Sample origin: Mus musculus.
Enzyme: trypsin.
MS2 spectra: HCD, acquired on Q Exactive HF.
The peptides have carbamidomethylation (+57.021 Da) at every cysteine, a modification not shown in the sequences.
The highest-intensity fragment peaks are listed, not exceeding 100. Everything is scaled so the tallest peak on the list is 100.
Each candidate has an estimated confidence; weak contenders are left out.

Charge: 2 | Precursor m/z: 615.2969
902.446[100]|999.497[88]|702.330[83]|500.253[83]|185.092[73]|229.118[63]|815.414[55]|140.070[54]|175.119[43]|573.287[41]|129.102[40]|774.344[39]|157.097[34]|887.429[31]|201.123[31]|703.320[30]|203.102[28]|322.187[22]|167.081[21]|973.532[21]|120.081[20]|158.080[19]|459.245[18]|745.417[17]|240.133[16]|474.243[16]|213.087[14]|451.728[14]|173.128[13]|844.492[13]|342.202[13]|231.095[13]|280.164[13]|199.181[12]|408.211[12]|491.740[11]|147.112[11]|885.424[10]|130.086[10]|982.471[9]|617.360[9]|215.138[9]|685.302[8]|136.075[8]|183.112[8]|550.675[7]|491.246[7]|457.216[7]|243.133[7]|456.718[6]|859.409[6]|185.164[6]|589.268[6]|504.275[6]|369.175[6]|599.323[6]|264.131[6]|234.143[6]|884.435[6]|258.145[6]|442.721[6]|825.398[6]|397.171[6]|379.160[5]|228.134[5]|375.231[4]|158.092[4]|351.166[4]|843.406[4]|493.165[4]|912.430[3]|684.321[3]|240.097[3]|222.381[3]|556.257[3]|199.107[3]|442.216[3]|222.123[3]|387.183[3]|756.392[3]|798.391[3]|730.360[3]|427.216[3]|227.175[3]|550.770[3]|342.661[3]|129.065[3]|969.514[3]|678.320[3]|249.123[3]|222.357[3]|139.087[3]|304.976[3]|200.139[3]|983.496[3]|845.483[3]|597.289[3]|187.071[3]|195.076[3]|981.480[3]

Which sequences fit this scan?
ETPSIENHFR
Est. probability: 0.99
Lower-ranked matches: n/a

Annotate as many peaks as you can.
{"y1": 175.119, "y2": 322.187, "y3": 459.245, "y4": 573.287, "y5": 702.330, "y6": 815.414, "y6++": 408.211, "y7": 902.446, "y7++": 451.728, "y8": 999.497, "y8++": 500.253, "b2": 231.095, "y1-NH3": 158.092, "y3-NH3": 442.216, "y4-NH3": 556.257, "y5-H2O": 684.321, "y5-NH3": 685.302, "y5-H2O++": 342.661, "y6-NH3": 798.391, "y7-H2O": 884.435, "y7-NH3": 885.424, "y7-H2O++": 442.721, "y8-H2O": 981.480, "y8-NH3": 982.471, "y8-H2O++": 491.246, "y8-NH3++": 491.740, "b2-H2O": 213.087, "b4-H2O": 397.171, "a2": 203.102, "internal PS-CO": 157.097, "internal PS-H2O": 167.081, "internal SI-CO": 173.128, "internal SI-H2O": 183.112, "internal PS": 185.092, "internal TP": 199.107, "internal SI": 201.123, "internal IE-CO": 215.138, "internal IE": 243.133, "internal PSIE": 427.216, "internal PSIENH": 678.320, "immonium F": 120.081}

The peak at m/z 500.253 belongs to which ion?
The peak at m/z 500.253 is y8++: the last 8 residues (PSIENHFR), charge 2+.